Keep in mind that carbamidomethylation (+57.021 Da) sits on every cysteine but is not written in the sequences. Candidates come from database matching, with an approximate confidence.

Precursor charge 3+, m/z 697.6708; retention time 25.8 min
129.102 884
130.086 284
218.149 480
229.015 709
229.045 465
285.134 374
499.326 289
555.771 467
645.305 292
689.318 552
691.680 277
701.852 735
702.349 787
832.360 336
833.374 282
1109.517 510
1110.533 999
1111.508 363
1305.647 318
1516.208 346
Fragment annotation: [(129.102, "y1-H2O+"), (130.086, "y1-NH3+"), (218.149, "y2+"), (499.326, "y5+"), (689.318, "b7+"), (691.680, "precursor-H2O+++"), (701.852, "y14++"), (702.349, "y14++ M+1"), (832.360, "b17++"), (1305.647, "y13+")]
Proposed peptide: ASGDKETPPAEGEGHEAPIAK 90%
Modifications: none
Molecular formula: C88H139N25O34
Calculated mass: 2089.9916 Da
Matched intensity: 51%
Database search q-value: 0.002
Protein's organism: Homo sapiens

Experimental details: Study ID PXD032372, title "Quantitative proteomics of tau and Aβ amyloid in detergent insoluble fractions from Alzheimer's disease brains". The origin of the sample is Homo sapiens. Sample conditions: material: frontal cortex; clinical group: Alzheimer's disease. The peptides result from digestion with trypsin. Which instrument and fragmentation? Orbitrap Eclipse and HCD.